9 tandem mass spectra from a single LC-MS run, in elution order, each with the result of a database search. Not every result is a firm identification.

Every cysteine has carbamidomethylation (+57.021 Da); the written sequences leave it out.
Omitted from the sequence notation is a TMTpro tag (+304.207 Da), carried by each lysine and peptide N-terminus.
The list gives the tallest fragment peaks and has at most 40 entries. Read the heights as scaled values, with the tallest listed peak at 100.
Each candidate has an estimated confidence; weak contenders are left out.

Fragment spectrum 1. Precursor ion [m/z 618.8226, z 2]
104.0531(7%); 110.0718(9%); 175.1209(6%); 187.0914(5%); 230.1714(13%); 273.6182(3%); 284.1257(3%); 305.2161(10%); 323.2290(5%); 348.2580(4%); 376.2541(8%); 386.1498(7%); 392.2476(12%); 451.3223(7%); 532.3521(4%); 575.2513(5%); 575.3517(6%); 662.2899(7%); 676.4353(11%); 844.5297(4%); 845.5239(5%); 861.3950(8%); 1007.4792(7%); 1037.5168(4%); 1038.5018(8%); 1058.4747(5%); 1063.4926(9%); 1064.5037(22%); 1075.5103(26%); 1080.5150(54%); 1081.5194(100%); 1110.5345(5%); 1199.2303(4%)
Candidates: unidentified

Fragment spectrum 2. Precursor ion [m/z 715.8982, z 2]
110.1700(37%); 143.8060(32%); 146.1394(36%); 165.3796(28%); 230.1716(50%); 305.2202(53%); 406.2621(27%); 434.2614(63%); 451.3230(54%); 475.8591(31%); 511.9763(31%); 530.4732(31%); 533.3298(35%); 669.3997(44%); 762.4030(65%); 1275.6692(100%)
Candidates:
* EVNDSMK, 0.70
Ions assigned: 305.2202 -> tag ion; 406.2621 -> a1; 434.2614 -> b1; 451.3230 -> y1; 533.3298 -> b2; 669.3997 -> y3; 762.4030 -> b4

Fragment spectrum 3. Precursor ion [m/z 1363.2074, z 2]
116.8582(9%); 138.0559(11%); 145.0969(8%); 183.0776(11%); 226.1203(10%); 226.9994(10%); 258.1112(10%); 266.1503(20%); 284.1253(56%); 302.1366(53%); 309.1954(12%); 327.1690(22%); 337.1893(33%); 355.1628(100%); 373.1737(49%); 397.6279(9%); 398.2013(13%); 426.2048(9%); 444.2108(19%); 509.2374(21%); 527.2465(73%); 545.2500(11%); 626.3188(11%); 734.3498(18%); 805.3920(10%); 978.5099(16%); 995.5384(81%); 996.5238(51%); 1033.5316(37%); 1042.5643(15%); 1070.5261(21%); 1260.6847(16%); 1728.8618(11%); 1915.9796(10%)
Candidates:
* SPM(+15.99)VPYHIRQYQDSDHK, 0.35
Ions assigned: 995.5384 -> b6; 1033.5316 -> y6

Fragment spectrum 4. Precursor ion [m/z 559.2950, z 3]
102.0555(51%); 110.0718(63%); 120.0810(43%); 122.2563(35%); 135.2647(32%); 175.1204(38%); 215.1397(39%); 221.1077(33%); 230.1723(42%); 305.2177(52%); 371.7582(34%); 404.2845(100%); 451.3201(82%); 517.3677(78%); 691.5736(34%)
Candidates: none found

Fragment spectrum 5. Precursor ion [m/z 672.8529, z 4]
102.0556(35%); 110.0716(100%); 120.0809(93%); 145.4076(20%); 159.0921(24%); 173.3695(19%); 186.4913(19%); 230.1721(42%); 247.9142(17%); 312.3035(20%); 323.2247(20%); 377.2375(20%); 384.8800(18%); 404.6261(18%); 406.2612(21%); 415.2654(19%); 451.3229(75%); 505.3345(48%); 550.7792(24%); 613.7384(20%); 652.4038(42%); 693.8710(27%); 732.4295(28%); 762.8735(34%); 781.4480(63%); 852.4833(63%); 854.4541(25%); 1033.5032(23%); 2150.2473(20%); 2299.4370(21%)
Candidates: no peptide assigned

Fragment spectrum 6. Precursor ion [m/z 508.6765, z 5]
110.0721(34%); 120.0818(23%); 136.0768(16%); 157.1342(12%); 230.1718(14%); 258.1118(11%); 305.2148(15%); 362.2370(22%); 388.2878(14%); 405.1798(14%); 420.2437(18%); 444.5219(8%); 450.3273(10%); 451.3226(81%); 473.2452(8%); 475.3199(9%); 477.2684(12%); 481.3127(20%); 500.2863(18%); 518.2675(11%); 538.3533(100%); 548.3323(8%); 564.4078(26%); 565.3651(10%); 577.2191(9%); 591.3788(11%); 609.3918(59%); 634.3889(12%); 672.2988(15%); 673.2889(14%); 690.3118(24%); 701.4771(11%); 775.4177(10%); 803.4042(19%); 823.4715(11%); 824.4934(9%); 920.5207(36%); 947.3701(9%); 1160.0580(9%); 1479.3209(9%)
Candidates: unknown

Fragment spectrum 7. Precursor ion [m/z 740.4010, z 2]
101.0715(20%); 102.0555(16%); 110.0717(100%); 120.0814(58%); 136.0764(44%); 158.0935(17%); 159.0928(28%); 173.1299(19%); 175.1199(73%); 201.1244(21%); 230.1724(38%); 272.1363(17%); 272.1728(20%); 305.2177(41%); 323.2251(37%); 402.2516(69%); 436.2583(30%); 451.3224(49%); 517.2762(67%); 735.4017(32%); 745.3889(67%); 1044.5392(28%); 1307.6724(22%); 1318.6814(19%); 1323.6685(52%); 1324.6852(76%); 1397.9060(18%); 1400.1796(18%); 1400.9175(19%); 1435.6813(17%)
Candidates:
* MLADLDDLNR, 0.70
Ions assigned: 158.0935 -> y1-NH3; 175.1199 -> y1; 272.1363 -> y2-NH3; 305.2177 -> tag ion; 402.2516 -> y3; 436.2583 -> b1; 517.2762 -> y4; 735.4017 -> b4; 745.3889 -> y6; 1044.5392 -> y9

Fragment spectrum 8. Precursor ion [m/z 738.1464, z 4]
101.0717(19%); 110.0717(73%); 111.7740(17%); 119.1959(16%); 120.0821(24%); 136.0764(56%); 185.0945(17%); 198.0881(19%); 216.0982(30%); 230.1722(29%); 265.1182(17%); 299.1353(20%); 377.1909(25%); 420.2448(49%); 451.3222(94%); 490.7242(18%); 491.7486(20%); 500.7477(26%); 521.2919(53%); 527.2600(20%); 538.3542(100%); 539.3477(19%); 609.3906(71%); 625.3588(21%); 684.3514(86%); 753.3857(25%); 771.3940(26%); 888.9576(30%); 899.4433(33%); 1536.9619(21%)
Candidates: no peptide assigned

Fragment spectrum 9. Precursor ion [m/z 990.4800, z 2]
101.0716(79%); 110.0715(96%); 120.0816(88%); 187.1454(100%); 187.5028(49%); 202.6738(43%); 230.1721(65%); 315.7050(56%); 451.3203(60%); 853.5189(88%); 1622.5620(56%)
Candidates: none found

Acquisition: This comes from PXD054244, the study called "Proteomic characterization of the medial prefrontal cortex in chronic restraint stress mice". Taxon: Mus musculus. Cleavage enzyme: trypsin. Note that the instrument was Orbitrap Fusion Lumos.